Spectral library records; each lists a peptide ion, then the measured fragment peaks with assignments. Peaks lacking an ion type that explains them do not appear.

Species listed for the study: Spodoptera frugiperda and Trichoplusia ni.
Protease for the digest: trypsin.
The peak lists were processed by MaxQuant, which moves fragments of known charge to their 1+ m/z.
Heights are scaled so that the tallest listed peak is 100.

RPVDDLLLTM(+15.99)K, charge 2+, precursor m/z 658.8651
129.102  52 "y1-H2O+"
147.113  18 "y1+"
230.152  17 "y2-CH4SO+"
331.198  24 "y3-CH4SO+"
395.195  14 "y3+"
696.372  15 "b6+"
809.458  100 "b7+"
922.549  61 "b8+"
1023.592  24 "b9+"
Probability: 99%

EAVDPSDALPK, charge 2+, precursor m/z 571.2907
129.102  2 "y1-H2O+"
147.112  1 "y1+"
173.093  14 "a2+"
183.077  9 "b2-H2O+"
185.091  1 "internal PS"
187.108  1 "internal VD-CO"
201.087  27 "b2+"
215.103  9 "internal VD"
244.166  23 "y2+"
282.145  6 "b3-H2O+"
300.120  5 "internal DPS"
371.155  12 "internal PSDA"
397.171  2 "b4-H2O+"
421.717  3 "y8++"
428.284  2 "y4+"
484.243  13 "internal PSDAL"
599.268  8 "b6+"
630.347  8 "y6+"
727.400  100 "y7+"
824.410  2 "y8-H2O+"
842.426  33 "y8+"
941.498  11 "y9+"
Probability: 99%

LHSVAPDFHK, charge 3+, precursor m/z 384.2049
120.081  12 "imm(F)"
129.103  12 "y1-H2O+"
130.086  9 "y1-NH3+"
147.113  15 "y1+"
159.113  28 "internal SV-CO"
185.092  5 "internal PD-CO"
187.108  13 "internal SV"
207.088  4 "internal HS-H2O"
213.087  18 "internal PD"
216.124  10 "y3++"
223.156  16 "a2+"
225.099  18 "internal HS"
251.151  94 "b2+"
257.140  17 "internal FH-CO"
266.162  33 "y2-H2O+"
284.172  50 "y2+"
285.136  41 "internal FH"
306.157  8 "internal HSV-H2O"
320.172  46 "b3-H2O+"
324.166  12 "internal HSV"
338.183  59 "b3+"
360.156  11 "internal PDF"
395.204  25 "internal HSVA"
400.162  23 "internal DFH"
419.240  52 "b4-H2O+"
431.241  42 "y3+"
437.251  24 "b4+"
480.293  9 "a5+"
490.278  11 "b5-H2O+"
497.213  23 "internal PDFH"
508.288  24 "b5+"
528.255  13 "y4-H2O+"
546.268  51 "y4+"
625.312  30 "y5-H2O+"
643.321  100 "y5+"
714.358  14 "y6+"
Probability: 99%

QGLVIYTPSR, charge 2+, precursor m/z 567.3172
136.076  9 "imm(Y)"
158.094  5 "a2+"
168.077  7 "b2-H2O+"
175.119  8 "y1+"
186.087  11 "b2+"
299.172  45 "b3+"
359.204  8 "y3+"
381.213  10 "b4-NH3+"
460.251  25 "y4+"
623.314  77 "y5+"
736.403  100 "y6+"
835.468  56 "y7+"
948.543  25 "y8+"
Probability: 99%